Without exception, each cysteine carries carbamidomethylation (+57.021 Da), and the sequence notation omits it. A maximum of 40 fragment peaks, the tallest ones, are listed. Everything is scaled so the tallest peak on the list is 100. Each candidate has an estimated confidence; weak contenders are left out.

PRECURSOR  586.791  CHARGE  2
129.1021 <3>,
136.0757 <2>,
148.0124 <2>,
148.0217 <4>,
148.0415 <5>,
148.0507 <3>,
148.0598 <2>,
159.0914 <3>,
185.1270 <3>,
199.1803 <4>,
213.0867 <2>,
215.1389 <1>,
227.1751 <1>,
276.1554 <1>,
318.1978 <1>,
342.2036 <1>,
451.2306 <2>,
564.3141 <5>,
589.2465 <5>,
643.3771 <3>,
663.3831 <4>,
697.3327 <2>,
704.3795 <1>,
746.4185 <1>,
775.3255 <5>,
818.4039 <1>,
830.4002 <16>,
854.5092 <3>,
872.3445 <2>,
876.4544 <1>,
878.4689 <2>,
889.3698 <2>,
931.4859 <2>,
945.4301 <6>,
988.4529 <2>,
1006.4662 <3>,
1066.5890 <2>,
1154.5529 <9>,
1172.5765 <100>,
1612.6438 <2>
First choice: R[Label:13C(6)15N(4)]GFYYYQR[Label:13C(6)15N(4)]
How sure: 35%
Fragment ions: imm(Y) (136.0757); y1 (185.1270); b5 (697.3327); b7 (988.4529); y7 (1006.4662); p (1172.5765)

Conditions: Species of origin: Homo sapiens. The sample: strain: Jurkat T cells with heavy-labelled Raji B cells; material: PD-1-OST affinity-purified complexes from cell lysate; extract: Strep-Tactin affinity purification. enzyme=trypsin. The instrument used was Orbitrap Fusion Lumos. Peaks come from MaxQuant's processed lists, in which most multiply charged fragments are given as 1+.